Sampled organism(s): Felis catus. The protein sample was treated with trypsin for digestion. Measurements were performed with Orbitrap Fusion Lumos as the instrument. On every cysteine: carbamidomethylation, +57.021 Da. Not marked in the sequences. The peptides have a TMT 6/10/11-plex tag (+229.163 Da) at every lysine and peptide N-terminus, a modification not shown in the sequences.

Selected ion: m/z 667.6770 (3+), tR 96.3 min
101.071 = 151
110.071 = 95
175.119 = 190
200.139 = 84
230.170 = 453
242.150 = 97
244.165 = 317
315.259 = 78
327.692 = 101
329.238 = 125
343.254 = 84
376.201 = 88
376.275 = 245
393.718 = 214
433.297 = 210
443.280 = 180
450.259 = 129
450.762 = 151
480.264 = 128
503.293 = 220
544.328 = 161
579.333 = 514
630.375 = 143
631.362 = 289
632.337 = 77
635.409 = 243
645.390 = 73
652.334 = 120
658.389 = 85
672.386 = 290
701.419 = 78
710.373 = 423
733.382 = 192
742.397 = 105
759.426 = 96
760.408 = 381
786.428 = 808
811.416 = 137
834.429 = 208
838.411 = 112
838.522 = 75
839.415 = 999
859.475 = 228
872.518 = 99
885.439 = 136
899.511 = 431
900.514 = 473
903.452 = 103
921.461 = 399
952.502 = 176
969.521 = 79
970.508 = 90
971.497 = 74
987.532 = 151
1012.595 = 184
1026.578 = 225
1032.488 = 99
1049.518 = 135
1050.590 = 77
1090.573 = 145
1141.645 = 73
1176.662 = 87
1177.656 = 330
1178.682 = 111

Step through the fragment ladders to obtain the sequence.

Given a precursor m/z of 667.6770 and a charge of 3+, the neutral mass equals 2000.009 Da.

The y series goes from the C-terminus, and its starting value is water plus a proton (19.018):
y1 175.119: +156.101 = R
y ion 503.293: +328.174 = an unread stretch
y ion 632.337: +129.044 = E
y ion 733.382: +101.045 = T
y ion 834.429: +101.047 = T
y ion 921.461: +87.032 = S
y ion 1049.518: +128.057 = Q
Remaining mass between the last y ion and MH+: 951.50 = an unread stretch

Reading the b ions from the N-terminus, with a proton (1.007) as the start:
b2 480.264: +479.257 = perhaps S + Y, after taking off the terminal +229.16 (order unknown)
b3 579.333: +99.069 = V
b4 710.373: +131.040 = M
b5 839.415: +129.042 = E
b6 952.502: +113.087 = L/I

Reading, N- to C-terminus: [479.257]VMELQSTTE[328.174]R (unresolved stretches are given as masses). Read L as L or I.

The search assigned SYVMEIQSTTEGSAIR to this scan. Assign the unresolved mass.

(+229.16)-SY weighs 479.258, for the gap of 479.257.
GSAI weighs 328.175, for the gap of 328.174.
Calculated mass 2000.009 Da; observed 2000.009 Da.

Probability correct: 0.99
Annotation:
imm. Q: 101.071
y1: 175.119
intact tag: 230.170
b2: 480.264
y5: 503.293
b3: 579.333
y6: 632.337
b4: 710.373
y7: 733.382
a5: 811.416
y8: 834.429
b5: 839.415
y9-H2O: 903.452
y9: 921.461
b6: 952.502
y10-NH3: 1032.488
y10: 1049.518